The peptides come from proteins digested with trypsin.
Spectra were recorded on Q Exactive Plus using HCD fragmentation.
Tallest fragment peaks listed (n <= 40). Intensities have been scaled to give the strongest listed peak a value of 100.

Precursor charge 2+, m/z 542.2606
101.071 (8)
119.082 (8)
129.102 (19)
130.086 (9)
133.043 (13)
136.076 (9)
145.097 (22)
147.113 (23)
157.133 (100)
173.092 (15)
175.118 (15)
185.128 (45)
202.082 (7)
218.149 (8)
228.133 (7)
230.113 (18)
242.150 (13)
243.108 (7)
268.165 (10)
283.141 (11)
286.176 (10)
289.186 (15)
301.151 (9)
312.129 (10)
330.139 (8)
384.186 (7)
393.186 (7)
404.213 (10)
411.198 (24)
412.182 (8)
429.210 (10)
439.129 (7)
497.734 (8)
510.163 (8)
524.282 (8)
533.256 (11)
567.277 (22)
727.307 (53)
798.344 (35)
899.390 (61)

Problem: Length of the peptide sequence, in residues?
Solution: Its length is 10 residues.

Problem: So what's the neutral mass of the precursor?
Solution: In daltons, 1082.507, from (m/z − 1.00728) × 2.

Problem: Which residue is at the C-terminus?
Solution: Lysine (K).

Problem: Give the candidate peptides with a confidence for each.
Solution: ALTAC(cam)YDAAK (confidence 0.99)

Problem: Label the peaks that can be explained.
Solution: {"y1-H2O": 129.10, "y1-NH3": 130.09, "C(cam) immonium": 133.04, "Y immonium": 136.08, "internal TA-CO": 145.10, "y1": 147.11, "a2": 157.13, "internal TA": 173.09, "b2": 185.13, "y2": 218.15, "b3-H2O": 268.17, "b3": 286.18, "y3": 289.19, "y4": 404.21, "internal C(cam)YD": 439.13, "y9-H2O++": 497.73, "internal AC(cam)YD": 510.16, "parent-H2O++": 533.26, "y5": 567.28, "y6": 727.31, "y7": 798.34, "y8": 899.39}